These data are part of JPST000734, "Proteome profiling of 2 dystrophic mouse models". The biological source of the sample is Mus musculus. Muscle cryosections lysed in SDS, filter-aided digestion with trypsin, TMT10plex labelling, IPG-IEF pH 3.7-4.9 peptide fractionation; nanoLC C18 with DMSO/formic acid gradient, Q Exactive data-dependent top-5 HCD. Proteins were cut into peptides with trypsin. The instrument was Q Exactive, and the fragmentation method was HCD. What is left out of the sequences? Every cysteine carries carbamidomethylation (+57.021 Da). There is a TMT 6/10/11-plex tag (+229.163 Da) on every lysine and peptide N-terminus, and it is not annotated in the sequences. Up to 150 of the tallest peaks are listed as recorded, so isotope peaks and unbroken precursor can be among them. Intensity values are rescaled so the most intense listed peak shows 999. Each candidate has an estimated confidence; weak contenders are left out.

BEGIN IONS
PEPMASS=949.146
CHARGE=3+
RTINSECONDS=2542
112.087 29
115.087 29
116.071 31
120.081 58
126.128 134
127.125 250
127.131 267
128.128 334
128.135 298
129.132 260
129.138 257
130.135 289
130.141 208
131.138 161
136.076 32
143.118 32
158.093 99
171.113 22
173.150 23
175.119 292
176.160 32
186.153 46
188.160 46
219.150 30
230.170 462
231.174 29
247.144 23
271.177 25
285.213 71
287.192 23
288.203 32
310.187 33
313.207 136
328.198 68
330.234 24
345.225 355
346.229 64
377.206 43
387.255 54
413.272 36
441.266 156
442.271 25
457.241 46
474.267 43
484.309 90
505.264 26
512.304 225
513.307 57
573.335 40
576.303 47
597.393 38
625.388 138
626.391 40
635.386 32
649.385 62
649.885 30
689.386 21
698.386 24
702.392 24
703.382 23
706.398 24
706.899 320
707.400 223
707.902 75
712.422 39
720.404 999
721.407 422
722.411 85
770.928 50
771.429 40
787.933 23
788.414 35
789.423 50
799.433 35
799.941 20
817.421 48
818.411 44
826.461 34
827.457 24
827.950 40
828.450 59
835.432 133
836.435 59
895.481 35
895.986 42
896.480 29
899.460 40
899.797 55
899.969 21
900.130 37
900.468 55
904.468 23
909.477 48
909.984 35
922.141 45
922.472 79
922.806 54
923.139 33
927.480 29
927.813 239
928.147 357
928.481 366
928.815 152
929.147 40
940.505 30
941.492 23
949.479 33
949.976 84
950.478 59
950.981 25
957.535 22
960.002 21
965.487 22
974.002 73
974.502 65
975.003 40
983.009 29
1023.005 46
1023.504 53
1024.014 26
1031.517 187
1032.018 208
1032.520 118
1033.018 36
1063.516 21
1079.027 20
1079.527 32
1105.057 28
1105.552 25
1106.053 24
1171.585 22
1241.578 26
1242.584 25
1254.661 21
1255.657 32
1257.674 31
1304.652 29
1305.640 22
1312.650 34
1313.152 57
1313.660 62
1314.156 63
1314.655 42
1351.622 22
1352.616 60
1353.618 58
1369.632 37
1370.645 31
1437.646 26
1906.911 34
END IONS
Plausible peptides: {"M[Oxidation]QAISNNKDQGGYEDFVEGLR": "near certain"}
Mods: oxidation on M1; Matched intensity: 66%; Cleavages seen: 13 of 20; Termini: one end was not made by the enzyme
Assigned peaks: 175.119 is y1, 288.203 is y2, 345.225 is y3, 474.267 is y4, 573.335 is y5, 720.404 is y6, 835.432 is y7, 1241.578 is y11, 1369.632 is y12, 1079.027 is y17²⁺, 377.206 is b1, 505.264 is b2, 576.303 is b3, 689.386 is b4, 1063.516 is b15²⁺, 158.093 is y1-NH3, 271.177 is y2-NH3, 328.198 is y3-NH3, 457.241 is y4-NH3, 702.392 is y6-H2O, 703.382 is y6-NH3, 817.421 is y7-H2O, 818.411 is y7-NH3, 1351.622 is y12-H2O, 1352.616 is y12-NH3, 441.266 is b2-CH4SO, 512.304 is b3-CH4SO, 625.388 is b4-CH4SO, 712.422 is b5-CH4SO, 826.461 is b6-CH4SO, 940.505 is b7-CH4SO, 927.813 is p-CH4SO³⁺, 143.118 is int GL-CO, 171.113 is int GL, 219.150 is int FV-CO, 247.144 is int FV, 112.087 is imm(R-NH3), 120.081 is imm(F), 136.076 is imm(Y), 230.170 is cleaved tag, 126.128 is tag reporter, 127.125 is tag reporter, 127.131 is tag reporter, 128.128 is tag reporter, 128.135 is tag reporter, 129.132 is tag reporter, 129.138 is tag reporter, 130.135 is tag reporter, 130.141 is tag reporter, 131.138 is tag reporter, 231.174 is cleaved tag+i, 346.229 is y3+i, 442.271 is b2-CH4SO+i, 513.307 is b3-CH4SO+i, 626.391 is b4-CH4SO+i, 721.407 is y6+i, 722.411 is y6+2i, 827.457 is b6-CH4SO+i, 836.435 is y7+i, 928.147 is p-CH4SO³⁺+i, 928.481 is p-CH4SO³⁺+2i, 928.815 is p-CH4SO³⁺+3i, 1079.527 is y17²⁺+i, 1242.584 is y11+i, 1353.618 is y12-NH3+i, 1370.645 is y12+i